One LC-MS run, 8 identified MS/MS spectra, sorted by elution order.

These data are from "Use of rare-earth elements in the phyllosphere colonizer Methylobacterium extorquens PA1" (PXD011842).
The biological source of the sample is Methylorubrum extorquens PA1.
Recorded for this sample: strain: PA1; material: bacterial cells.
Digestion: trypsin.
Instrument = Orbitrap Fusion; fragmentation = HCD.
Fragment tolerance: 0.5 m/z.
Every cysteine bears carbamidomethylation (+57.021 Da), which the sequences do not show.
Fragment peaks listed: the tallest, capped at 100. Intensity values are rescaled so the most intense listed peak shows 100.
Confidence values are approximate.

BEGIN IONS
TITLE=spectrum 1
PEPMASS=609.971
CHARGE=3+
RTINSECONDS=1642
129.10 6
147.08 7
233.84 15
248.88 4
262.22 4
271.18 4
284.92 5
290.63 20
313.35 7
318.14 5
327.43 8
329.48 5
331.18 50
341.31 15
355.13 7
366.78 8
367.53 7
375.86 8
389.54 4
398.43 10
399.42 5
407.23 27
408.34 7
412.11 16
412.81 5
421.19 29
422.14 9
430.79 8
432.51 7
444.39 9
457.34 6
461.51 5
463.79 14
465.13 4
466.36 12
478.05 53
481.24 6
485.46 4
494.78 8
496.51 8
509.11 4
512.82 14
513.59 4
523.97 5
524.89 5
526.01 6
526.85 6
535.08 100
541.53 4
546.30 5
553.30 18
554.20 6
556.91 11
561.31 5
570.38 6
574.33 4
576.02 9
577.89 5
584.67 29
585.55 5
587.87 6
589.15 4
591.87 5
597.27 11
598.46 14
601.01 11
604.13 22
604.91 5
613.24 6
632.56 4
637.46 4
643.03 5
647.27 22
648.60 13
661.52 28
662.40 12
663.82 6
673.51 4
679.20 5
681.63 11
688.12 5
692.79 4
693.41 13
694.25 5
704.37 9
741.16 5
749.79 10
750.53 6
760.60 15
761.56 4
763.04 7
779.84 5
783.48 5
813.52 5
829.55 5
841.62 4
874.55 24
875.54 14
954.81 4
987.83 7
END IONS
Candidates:
* RATHGGTCLNVGCIPSK 0.99
Calculated mass: 1826.8880 Da
Assigned peaks: y1 at 147.08, y3 at 331.18, y4 at 444.39, y6 at 661.52, y7 at 760.60, y8 at 874.55, y14^2+ at 750.53, b4 at 466.36, b4^2+ at 233.84, b7^2+ at 341.31, b8^2+ at 421.19, b9^2+ at 478.05, b10^2+ at 535.08, b11^2+ at 584.67, b14^2+ at 749.79, b7 or y13^2+ at 681.63, y6 iso1 at 662.40, y7 iso1 at 761.56, y8 iso1 at 875.54

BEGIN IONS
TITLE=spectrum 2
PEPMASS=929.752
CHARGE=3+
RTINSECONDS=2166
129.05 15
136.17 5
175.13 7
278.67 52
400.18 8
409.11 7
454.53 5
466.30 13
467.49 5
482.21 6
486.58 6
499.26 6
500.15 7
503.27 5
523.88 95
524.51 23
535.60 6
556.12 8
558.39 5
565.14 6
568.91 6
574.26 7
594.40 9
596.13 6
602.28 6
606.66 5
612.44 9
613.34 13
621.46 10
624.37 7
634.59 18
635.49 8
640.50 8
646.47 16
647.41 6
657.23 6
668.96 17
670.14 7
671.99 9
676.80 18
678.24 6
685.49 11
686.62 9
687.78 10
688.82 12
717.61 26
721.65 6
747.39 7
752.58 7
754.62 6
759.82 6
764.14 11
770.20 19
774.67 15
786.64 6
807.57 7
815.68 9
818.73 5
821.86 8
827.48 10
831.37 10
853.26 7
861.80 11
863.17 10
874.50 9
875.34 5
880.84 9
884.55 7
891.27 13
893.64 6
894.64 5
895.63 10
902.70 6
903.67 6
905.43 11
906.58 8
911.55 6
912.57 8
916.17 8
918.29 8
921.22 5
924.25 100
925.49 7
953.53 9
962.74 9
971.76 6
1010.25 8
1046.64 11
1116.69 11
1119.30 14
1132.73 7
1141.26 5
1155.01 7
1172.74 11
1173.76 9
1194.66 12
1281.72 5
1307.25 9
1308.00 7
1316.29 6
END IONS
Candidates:
* FGGGGSAGGNRFGGGGGGYGGGGGGGFDRGPAR 0.90
Calculated mass: 2786.2406 Da
Assigned peaks: y1 at 175.13, y4 at 400.18, y5^2+ at 278.67, y11 at 1046.64, y11^2+ at 523.88, y32^3+ at 880.84, b11 at 918.29, b28^2+ at 1116.69, b29^2+ at 1194.66, b32^2+ at 1307.25, y20^3+ or y5 at 556.12, y21^2+ or y31^3+ at 861.80, Y immonium at 136.17

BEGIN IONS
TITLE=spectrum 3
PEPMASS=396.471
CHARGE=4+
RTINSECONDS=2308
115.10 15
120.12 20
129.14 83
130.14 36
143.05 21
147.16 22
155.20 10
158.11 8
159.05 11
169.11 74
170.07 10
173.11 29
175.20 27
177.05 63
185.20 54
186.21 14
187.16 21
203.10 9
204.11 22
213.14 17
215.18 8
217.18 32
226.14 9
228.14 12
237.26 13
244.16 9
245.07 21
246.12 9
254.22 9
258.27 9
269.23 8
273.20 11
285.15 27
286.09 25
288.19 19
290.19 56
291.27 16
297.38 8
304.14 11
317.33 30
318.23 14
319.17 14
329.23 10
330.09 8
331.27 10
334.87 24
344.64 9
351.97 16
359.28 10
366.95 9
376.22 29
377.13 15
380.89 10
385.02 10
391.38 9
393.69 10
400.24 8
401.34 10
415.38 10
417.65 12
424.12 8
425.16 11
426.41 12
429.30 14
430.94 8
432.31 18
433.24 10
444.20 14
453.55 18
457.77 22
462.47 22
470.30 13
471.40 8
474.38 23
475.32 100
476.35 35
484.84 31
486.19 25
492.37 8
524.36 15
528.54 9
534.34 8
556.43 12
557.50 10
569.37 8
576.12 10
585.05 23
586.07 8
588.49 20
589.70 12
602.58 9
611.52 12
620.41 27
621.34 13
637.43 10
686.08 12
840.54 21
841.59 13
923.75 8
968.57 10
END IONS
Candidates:
* VLMATVKGDVHDIGK 0.99
Calculated mass: 1581.8549 Da
Assigned peaks: y1 at 147.16, y2 at 204.11, y3 at 317.33, y4 at 432.31, y5 at 569.37, y8 at 840.54, y9 at 968.57, y9^2+ at 484.84, y10^2+ at 534.34, y11^2+ at 585.05, y12^2+ at 620.41, y13^2+ at 686.08, b2 at 213.14, y1-18 at 129.14, a2 at 185.20, y8 iso1 at 841.59

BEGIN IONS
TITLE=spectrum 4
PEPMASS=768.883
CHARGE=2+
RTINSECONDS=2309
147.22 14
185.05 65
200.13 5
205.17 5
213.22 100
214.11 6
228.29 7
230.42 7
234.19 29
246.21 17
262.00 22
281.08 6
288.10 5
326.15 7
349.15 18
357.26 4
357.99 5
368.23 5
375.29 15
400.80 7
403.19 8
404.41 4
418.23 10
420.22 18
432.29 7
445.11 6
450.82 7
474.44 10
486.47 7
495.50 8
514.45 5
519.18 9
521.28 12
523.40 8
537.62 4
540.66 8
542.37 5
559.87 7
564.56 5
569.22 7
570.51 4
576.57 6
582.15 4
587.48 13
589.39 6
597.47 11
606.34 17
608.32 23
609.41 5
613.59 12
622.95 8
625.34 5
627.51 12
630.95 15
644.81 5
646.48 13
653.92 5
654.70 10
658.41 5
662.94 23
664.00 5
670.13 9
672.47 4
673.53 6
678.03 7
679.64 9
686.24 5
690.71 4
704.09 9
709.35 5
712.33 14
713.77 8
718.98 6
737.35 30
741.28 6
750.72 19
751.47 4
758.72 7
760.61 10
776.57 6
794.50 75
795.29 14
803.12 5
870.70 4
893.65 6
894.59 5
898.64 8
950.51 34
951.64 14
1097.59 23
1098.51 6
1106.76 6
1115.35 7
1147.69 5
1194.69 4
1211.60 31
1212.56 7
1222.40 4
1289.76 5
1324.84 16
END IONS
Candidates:
* IVINM[Oxidation]GVGESTADSK 0.99
Calculated mass: 1535.7501 Da
Assigned peaks: y1 at 147.22, y2 at 234.19, y3 at 349.15, y4 at 420.22, y5 at 521.28, y6 at 608.32, y7 at 737.35, y8 at 794.50, y10 at 950.51, y11 at 1097.59, y12 at 1211.60, y12^2+ at 606.34, y13^2+ at 662.94, y14^2+ at 712.33, b2 at 213.22, b5 at 587.48, y4-17 at 403.19, y12-18^2+ at 597.47, b6-17 at 627.51, a2 at 185.05, y6 iso1 at 609.41, y10 iso1 at 951.64, y11 iso1 at 1098.51, y12 iso1 at 1212.56

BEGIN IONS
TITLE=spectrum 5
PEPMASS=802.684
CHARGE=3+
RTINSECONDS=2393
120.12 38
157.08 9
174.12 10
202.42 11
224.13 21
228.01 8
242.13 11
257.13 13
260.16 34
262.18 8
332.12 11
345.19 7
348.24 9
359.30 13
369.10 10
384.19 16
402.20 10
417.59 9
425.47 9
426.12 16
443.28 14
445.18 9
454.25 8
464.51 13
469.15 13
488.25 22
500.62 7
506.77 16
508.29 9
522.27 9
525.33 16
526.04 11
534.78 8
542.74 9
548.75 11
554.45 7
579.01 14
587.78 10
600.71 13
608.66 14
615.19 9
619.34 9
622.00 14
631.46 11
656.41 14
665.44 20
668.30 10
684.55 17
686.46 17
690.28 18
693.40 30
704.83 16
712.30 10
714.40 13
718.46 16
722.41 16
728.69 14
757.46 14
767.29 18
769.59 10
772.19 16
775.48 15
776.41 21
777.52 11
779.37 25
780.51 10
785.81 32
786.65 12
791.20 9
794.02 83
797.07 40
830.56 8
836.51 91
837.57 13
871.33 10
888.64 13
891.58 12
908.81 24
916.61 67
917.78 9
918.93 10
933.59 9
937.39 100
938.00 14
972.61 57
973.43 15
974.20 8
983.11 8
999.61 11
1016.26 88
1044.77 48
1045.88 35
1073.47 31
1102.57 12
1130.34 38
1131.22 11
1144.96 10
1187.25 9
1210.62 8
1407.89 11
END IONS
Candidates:
* FGGGGSAGGNRFGGGGGGYGGGGGGGFDR 0.90
Calculated mass: 2405.0282 Da
Assigned peaks: y7 at 665.44, y8 at 722.41, y9 at 779.37, y10 at 836.51, y11 at 999.61, y11^2+ at 500.62, y21^2+ at 908.81, y22^2+ at 937.39, y23^2+ at 972.61, y24^2+ at 1016.26, y25^2+ at 1044.77, y28^2+ at 1130.34, b3 at 262.18, b18 at 1407.89, b19^2+ at 785.81, parent-18^3+ at 797.07, F immonium at 120.12, y9 iso1 at 780.51, y10 iso1 at 837.57

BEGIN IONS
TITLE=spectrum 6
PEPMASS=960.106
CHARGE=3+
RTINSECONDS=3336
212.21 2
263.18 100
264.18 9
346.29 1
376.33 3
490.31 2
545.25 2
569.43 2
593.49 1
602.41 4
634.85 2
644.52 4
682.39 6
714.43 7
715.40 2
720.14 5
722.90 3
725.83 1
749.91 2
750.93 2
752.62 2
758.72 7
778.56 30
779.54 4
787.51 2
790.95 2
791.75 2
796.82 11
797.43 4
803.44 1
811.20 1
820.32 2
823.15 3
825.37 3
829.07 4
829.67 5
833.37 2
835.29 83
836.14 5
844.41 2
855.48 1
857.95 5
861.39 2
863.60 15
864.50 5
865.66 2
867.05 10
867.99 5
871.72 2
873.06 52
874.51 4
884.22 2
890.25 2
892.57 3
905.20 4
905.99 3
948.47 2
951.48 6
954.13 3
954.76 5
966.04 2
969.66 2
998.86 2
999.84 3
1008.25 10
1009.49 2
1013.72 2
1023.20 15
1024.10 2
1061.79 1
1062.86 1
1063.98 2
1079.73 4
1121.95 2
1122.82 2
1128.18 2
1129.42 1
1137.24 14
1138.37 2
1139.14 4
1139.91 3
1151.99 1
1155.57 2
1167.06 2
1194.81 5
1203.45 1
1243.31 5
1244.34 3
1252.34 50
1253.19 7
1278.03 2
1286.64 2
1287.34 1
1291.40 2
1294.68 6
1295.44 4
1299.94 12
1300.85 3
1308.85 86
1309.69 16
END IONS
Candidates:
* SGGGGGGGDRRPSSGGGAKPNYDLDDDIPF 0.90
Calculated mass: 2877.2914 Da
Assigned peaks: y2 at 263.18, b9 at 602.41, b16 at 1299.94, b19^2+ at 778.56, b23^2+ at 1023.20, b24^2+ at 1079.73, b25^2+ at 1137.24, b26^2+ at 1194.81, b27^2+ at 1252.34, b27^3+ at 835.29, b28^2+ at 1308.85, b28^3+ at 873.06, b28-18^3+ at 867.05, b16 iso1 at 1300.85

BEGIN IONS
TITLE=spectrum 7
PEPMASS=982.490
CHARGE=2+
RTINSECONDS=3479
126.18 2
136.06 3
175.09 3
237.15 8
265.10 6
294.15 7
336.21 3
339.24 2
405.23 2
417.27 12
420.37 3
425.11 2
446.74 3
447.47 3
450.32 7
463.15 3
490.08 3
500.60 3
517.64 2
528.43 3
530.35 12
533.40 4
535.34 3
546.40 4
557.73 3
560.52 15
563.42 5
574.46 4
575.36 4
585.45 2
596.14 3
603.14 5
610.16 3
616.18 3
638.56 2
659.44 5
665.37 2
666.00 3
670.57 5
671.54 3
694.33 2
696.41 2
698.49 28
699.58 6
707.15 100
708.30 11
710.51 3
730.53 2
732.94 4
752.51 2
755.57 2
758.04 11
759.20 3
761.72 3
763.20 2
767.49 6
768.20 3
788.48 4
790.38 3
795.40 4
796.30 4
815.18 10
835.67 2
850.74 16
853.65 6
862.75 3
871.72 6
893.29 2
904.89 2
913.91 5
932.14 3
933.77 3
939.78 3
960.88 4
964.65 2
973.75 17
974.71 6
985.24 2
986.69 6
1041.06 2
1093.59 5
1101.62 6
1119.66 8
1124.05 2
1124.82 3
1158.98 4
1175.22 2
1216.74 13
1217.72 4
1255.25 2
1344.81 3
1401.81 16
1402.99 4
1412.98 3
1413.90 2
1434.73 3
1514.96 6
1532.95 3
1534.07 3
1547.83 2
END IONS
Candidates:
* TYANLGKDDDVLEIGANR 0.99
Calculated mass: 1962.9647 Da
Assigned peaks: y1 at 175.09, y4 at 417.27, y5 at 530.35, y6 at 659.44, y8 at 871.72, y9 at 986.69, y10 at 1101.62, y11 at 1216.74, y12 at 1344.81, y13 at 1401.81, y14 at 1514.96, y14^2+ at 758.04, y15^2+ at 815.18, y16^2+ at 850.74, b2 at 265.10, b3 at 336.21, b4 at 450.32, b5 at 563.42, b10 at 1093.59, b13 at 1434.73, b14 at 1547.83, y7-17 at 755.57, y8-18 at 853.65, b5-17 at 546.40, b7-18 at 730.53, a2 at 237.15, a5 at 535.34, a8 at 835.67, parent-18^2+ at 973.75, Y immonium at 136.06, y11 iso1 at 1217.72, y13 iso1 at 1402.99

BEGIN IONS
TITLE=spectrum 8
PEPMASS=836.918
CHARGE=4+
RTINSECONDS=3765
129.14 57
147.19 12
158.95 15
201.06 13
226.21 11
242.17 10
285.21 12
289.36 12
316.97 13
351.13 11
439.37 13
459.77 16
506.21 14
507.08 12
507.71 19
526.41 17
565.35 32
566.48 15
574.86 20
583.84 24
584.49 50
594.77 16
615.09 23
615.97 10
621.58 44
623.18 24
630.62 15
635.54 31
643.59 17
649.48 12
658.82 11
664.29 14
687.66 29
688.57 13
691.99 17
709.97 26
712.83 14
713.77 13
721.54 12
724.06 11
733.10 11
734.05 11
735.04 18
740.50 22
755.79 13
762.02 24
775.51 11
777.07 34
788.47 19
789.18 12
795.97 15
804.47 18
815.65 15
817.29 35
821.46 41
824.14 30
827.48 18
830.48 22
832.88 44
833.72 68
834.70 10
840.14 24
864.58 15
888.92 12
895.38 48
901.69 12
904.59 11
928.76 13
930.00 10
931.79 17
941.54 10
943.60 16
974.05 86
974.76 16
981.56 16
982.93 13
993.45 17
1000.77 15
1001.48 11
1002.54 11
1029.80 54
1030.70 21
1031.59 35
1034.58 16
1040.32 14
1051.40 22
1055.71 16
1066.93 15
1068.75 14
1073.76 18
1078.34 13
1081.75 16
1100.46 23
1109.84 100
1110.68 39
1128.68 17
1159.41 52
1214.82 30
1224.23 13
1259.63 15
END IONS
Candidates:
* KVASSEEVAQVGTISANGDKEIGEMIAHAM[Oxidation]QK 0.90
Calculated mass: 3343.6388 Da
Assigned peaks: y1 at 147.19, b8 at 830.48, b11 at 1128.68, y1-18 at 129.14, y19^2+ or b10 at 1029.80